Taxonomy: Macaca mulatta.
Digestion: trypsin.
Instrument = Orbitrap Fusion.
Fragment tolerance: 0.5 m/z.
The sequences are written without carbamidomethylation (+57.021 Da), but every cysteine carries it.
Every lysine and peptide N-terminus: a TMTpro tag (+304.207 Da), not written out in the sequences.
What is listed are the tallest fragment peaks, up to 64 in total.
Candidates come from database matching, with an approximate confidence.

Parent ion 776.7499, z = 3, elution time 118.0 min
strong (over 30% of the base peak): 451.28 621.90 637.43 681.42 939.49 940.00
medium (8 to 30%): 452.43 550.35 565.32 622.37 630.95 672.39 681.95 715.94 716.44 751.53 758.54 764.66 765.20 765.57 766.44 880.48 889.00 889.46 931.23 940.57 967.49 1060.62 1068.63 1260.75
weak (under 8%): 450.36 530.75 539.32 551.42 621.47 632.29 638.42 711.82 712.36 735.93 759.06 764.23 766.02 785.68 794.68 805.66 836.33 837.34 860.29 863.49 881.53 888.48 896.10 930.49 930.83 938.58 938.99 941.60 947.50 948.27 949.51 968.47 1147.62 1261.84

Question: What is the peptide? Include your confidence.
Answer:
  YAASSYLSLTSDQWK, probability 99%

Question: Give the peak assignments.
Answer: 451.28: y1, 452.43: y1 13C, 539.32: b2, 565.32: b8-18^2+, 621.90: b9-18^2+, 630.95: b9^2+, 637.43: y2, 638.42: y2 13C, 672.39: b10-18^2+, 681.42: b10^2+, 715.94: b11-18^2+, 765.57: y3, 863.49: y4-17, 880.48: y4, 881.53: y4 13C, 931.23: y14^2+, 939.49: b14^2+, 947.50: b6, 967.49: y5, 968.47: y5 13C, 1060.62: b7, 1068.63: y6, 1147.62: b8, 1260.75: b9, 1261.84: b9 13C

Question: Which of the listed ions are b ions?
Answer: b2, b6, b7, b8, b9, b10 and b14.

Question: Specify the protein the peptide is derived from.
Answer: Ig-like domain-containing protein (F6QQP0), residues 108 to 122; the same sequence is also encoded elsewhere (other genes: 5).

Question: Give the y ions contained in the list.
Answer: y1, y2, y3, y4, y5, y6 and y14.